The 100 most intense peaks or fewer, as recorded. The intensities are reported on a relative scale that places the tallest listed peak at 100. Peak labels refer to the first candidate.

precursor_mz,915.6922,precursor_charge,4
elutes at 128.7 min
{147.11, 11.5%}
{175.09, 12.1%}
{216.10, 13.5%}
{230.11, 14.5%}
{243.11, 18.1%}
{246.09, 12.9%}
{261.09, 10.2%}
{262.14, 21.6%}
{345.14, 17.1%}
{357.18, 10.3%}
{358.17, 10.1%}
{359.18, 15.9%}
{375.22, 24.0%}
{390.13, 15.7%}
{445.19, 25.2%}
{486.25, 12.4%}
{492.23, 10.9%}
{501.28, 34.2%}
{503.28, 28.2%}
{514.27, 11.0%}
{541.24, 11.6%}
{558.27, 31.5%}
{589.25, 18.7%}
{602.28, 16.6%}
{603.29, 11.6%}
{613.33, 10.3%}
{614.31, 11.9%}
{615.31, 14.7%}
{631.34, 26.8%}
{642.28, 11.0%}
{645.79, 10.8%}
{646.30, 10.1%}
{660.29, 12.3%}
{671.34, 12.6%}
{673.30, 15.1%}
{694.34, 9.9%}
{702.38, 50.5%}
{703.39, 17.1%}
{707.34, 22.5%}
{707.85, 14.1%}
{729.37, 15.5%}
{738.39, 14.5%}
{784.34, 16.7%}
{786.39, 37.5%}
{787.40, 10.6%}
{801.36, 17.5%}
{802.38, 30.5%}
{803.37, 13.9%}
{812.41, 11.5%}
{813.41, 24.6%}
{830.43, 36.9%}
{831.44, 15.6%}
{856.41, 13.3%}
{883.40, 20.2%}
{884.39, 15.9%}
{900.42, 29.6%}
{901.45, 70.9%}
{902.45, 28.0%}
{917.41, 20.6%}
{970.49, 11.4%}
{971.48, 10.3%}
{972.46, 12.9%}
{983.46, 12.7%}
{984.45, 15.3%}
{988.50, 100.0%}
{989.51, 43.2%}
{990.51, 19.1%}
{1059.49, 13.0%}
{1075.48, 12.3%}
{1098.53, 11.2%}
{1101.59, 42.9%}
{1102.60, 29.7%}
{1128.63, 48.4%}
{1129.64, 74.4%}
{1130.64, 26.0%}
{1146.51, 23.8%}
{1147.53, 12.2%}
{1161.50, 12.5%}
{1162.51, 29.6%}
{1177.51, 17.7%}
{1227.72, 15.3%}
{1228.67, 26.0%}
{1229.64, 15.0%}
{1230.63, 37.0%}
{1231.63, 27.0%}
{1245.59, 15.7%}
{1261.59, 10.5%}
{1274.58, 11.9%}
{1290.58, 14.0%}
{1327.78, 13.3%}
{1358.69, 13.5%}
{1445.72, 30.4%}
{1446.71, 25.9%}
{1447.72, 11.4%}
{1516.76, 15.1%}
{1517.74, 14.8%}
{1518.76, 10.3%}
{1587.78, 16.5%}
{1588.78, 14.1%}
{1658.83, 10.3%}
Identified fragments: y_1 +K 147.11, y_2 +D 262.14, y_3 +L 375.22, y_4 +Q 503.28, y_5 +Q 631.34, y_6 +A 702.38, y_7 +Q 830.43, y_9 +SA 988.50, y_10 +L 1101.59, y_11 +E 1230.63, y_12 +Q 1358.69, y_13 +S 1445.72, y_14 +A 1516.76, y_16 +AA 1658.83, b_4 445.19, b_5 +L 558.27, b_6 +D 673.30, b_7 +Q 801.36, b_8 +V 900.42, y_4-NH3 486.25, y_5-H2O 613.33, y_5-NH3 614.31, y_7-NH3 813.41, y_9-H2O 970.49, y_9-NH3 971.48, y_12-NH3²⁺ 671.34, b_5-NH3 541.24, b_7-NH3 784.34, b_8-NH3 883.40, b_9-H2O 983.46, b_9-NH3 984.45, a_2 175.09, internal SQ 216.10, internal TQ 230.11, internal NQ 243.11, internal MN 246.09, internal SQE 345.14, internal QLD 357.18, internal NAAT 358.17, y_6 13C 703.39, y_7 13C 831.44, b_8-NH3 13C 884.39, y_9 13C 989.51, y_9 13C2 990.51, y_10 13C 1102.60, y_11 13C 1231.63, y_13 13C 1446.71, y_13 13C2 1447.72
Assignment: AMNQLDQVTQVNAATSEEAAAASQELSAQAQQLDK, probability 99%
Modified residues: none
Chemical formula: C149H247N45O60S
Monoisotopic mass: 3658.7381 Da
Precursor error: +0.4 ppm
Bond coverage: 19 of 34
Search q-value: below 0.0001
Observed mass: 3658.740 Da

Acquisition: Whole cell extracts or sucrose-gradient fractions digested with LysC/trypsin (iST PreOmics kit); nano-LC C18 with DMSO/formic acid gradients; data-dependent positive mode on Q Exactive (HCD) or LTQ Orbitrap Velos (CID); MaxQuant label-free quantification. Sample details: organism: Bdellovibrio bacteriovorus; material: cells; extract: whole cell extract; method: Q Exactive, HCD, 120 min gradient. Proteolysis: trypsin. Which fragmentation method? HCD.